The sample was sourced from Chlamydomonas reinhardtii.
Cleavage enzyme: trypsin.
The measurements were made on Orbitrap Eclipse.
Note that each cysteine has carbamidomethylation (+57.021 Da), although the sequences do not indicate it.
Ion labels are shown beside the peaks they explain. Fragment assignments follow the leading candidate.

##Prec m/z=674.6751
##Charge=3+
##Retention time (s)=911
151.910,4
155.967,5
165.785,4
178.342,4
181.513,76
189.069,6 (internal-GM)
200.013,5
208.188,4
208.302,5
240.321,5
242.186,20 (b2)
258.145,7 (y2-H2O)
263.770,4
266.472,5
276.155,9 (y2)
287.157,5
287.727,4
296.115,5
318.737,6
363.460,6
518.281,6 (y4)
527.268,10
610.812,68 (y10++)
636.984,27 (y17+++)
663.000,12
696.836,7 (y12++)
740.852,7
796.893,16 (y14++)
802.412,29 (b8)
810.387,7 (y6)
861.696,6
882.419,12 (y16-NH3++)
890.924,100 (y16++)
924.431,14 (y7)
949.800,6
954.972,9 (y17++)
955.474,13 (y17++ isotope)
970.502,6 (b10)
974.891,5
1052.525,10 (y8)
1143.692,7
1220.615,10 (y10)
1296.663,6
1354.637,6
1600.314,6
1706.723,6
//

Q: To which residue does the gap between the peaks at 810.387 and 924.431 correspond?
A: Observed 114.044, residue mass 114.043, matched to asparagine (N).

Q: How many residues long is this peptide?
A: 18 residues.

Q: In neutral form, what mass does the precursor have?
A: Result 2021.003 Da; calc: (m/z − 1.00728) × 3.

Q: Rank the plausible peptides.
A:
* IKGMLSGDPAKNYELEEK - very strong